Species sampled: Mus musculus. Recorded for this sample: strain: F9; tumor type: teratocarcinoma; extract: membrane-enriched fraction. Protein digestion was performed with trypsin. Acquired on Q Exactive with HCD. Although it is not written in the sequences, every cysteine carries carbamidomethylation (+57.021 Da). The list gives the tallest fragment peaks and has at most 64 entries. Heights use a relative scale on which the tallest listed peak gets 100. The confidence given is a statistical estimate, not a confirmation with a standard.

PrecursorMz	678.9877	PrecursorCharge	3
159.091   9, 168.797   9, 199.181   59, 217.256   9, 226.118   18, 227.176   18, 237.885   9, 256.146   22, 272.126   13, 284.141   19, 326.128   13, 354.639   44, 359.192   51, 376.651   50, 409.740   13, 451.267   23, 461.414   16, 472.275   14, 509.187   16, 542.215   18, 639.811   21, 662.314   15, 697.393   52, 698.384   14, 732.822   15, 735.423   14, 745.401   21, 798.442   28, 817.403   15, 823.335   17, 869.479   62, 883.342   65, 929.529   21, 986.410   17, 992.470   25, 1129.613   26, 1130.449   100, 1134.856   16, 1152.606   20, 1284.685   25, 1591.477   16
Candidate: KGSMTMSCPWATPQLPDK
Estimated probability: 90%
PTMs: only the fixed ones
Formula: C87H139N23O27S3
Calculated monoisotopic mass: 2033.9373 Da
Precursor error: +2.0 ppm
Bonds covered: 6 of 17
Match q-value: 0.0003
Source protein: Monofunctional C1-tetrahydrofolate synthase, mitochondrial (Mthfd1l, Q3V3R1)
Explained peaks:
m/z 359.19: y_3+ +PDK
m/z 472.28: y_4+ +L
m/z 697.39: y_6+ +PQ
m/z 798.44: y_7+ +T
m/z 869.48: y_8+ +A
m/z 1152.61: y_10+ +PW
m/z 883.34: b_8+
m/z 159.09: imm. W